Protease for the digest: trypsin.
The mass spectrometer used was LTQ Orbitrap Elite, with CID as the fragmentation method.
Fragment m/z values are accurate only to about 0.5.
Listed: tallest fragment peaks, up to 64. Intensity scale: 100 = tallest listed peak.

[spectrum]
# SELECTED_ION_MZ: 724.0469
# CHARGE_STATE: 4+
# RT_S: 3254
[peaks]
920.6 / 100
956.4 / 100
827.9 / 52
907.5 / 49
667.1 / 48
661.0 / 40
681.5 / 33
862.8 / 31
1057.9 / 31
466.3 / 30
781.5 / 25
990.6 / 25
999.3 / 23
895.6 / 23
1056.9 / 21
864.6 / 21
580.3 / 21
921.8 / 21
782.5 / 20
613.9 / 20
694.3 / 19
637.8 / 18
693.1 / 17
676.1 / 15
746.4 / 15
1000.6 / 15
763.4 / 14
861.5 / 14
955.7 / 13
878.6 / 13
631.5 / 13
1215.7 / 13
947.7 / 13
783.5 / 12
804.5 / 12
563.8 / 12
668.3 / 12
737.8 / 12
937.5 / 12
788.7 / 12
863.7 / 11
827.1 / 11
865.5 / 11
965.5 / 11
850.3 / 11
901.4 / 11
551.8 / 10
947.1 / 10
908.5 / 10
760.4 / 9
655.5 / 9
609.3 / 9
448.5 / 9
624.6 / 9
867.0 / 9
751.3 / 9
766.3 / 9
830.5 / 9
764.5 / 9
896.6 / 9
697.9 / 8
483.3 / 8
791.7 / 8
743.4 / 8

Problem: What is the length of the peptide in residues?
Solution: It contains 26 residues.

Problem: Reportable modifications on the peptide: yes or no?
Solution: No, there is none to report.

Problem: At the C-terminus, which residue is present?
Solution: Arginine (R).

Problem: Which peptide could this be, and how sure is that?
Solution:
* DGSSDSHNYQRDQYADASDGGSNYQR (very high)

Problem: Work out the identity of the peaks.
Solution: 466.3 y3; 580.3 y4; 667.1 y5 or b18+++; 781.5 y7; 862.8 b15++; 920.6 b16++; 956.4 b17++; 1056.9 b19++

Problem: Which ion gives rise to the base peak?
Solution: The signal at m/z 920.6 corresponds to b16++, namely the first 16 residues (DGSSDSHNYQRDQYAD), charge 2+.

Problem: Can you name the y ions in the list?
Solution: y3, y4 and y7.

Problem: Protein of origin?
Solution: glutathione transferase (LOC123089437, A0A3B6IWF0, Triticum aestivum), residues 281 to 306.

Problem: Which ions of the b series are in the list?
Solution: b15, b16, b17 and b19.